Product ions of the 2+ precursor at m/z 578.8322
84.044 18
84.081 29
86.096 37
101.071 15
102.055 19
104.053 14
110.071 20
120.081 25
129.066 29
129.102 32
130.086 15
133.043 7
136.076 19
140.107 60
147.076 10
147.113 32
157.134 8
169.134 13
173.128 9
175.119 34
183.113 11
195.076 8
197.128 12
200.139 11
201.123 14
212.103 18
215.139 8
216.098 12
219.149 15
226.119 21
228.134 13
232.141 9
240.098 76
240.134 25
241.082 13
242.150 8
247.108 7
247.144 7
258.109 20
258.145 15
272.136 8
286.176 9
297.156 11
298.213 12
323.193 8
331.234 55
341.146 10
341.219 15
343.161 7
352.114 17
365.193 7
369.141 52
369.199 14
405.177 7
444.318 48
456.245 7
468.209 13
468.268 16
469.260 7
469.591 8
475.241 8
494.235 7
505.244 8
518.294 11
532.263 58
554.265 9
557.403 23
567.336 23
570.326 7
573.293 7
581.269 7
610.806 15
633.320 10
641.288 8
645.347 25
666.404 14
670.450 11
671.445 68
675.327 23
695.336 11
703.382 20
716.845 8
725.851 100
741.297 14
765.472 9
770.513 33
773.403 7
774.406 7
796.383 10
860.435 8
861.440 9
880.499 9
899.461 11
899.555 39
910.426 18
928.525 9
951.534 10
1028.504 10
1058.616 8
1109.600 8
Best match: EQEVNILK(+56.03)K, probability 90%
Mods: propionylation on K8; Molecular formula: C51H89N13O17; Theoretical neutral mass: 1155.6499 Da; Precursor mass error: -0.1 ppm; Bonds covered: 7 of 8; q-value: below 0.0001; Protein match: Myosin-9 (MYH9, P35579); Neutral mass: 1155.650 Da
Identified fragments:
ion	m/z
immonium E-H2O	84.044
immonium K-NH3	84.081
immonium L/I	86.096
immonium Q	101.071
a1	102.055
y1-H2O	129.102
y1-NH3	130.086
y1	147.113
b2-H2O	240.098
b2-NH3	241.082
b2	258.109
y2	331.234
internal NIL	341.219
internal EVN	343.161
b3-H2O	369.141
y3	444.318
internal EVNI	456.245
b4-H2O	468.209
y4	557.403
y5	671.445
b6-H2O	695.336
y6	770.513
y7	899.555

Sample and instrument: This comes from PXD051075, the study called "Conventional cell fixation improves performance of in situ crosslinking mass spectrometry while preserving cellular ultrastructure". Species listed for the study: Escherichia coli and Homo sapiens. Conditions of this sample: strain: A549; material: cells; treatment: no fixation; dose: 1 mM labeling reagent; time: 30 min labeling; medium: Ham's F-12K with 10% FBS. The sample was digested using trypsin. Run on Orbitrap Eclipse, fragmented with HCD.